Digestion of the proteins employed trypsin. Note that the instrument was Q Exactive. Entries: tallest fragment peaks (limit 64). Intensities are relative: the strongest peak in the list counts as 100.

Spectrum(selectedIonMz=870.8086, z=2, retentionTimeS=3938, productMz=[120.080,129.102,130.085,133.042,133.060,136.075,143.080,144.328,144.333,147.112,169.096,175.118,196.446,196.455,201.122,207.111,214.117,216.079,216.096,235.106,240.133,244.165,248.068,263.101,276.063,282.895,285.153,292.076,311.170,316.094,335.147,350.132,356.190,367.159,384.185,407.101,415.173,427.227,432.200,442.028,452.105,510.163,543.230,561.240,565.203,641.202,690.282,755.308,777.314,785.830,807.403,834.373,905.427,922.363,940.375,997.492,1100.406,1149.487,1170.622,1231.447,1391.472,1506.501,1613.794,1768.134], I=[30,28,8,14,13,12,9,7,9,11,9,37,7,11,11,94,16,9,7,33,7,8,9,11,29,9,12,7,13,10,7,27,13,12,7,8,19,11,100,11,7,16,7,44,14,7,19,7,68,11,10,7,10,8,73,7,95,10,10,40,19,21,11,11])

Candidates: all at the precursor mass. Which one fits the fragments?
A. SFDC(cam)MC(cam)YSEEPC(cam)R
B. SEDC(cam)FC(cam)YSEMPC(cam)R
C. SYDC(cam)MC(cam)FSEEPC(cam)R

A, sequence SFDC(cam)MC(cam)YSEEPC(cam)R. The number of matched b and y ions is 15 for A, 3 for B and 6 for C.

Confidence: 99%
Fragment matches: 120.080 immonium F, 133.042 immonium C(cam), 136.075 immonium Y, 175.118 y1, 207.111 a2, 235.106 b2, 248.068 int(DC(cam)-28), 263.101 int(FD), 276.063 int(DC(cam)), 292.076 int(C(cam)M), 335.147 y2, 350.132 b3, 407.101 int(DC(cam)M), 415.173 y3-17, 432.200 y3, 452.105 int(C(cam)MC(cam)), 510.163 b4, 543.230 y4-18, 561.240 y4, 641.202 b5, 690.282 y5, 777.314 y6, 922.363 y7-18, 940.375 y7, 1100.406 y8, 1231.447 y9, 1391.472 y10, 1506.501 y11